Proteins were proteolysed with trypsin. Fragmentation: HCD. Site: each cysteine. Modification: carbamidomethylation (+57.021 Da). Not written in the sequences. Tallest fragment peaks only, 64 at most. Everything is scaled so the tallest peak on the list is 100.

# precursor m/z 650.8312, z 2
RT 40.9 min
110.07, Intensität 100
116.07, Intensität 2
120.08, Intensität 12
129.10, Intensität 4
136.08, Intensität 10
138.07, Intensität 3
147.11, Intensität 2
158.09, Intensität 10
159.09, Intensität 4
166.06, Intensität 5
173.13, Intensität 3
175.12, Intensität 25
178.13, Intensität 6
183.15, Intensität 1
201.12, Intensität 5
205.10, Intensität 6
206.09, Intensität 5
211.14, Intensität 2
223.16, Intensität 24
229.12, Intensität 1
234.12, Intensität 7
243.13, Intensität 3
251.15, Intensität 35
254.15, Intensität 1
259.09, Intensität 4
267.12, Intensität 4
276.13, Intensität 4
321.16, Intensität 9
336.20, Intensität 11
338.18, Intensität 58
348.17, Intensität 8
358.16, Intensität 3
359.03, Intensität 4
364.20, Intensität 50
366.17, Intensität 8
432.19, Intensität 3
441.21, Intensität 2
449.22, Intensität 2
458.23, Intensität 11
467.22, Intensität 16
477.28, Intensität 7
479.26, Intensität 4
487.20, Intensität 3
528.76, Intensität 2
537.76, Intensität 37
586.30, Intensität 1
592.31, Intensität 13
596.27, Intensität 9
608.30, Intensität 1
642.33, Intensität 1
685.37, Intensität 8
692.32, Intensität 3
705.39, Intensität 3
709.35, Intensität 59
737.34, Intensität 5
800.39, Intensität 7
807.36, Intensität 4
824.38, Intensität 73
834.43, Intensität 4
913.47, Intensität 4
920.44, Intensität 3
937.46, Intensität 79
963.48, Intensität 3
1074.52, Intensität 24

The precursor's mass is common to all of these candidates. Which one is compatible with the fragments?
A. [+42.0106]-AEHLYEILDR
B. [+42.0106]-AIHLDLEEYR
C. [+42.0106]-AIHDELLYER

B = [+42.0106]-AIHLDLEEYR. Count of matched b and y ions: 1 for A, 15 for B and 7 for C.

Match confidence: 99%
Fragment matches:
110.07	imm. H
136.08	imm. Y
158.09	y1-NH3
175.12	y1
201.12	internal LD-CO
223.16	internal IH-CO
229.12	internal LD
243.13	internal LE
251.15	internal IH
259.09	internal EE
321.16	y2-NH3
336.20	a3
338.18	y2
364.20	b3
366.17	internal HLD
449.22	y3-H2O
467.22	y3
477.28	b4
479.26	internal IHLD
487.20	internal DLEE
528.76	y8-H2O^2
537.76	y8^2
592.31	b5
596.27	y4
692.32	y5-NH3
705.39	b6
709.35	y5
807.36	y6-NH3
824.38	y6
834.43	b7
920.44	y7-NH3
937.46	y7
963.48	b8
1074.52	y8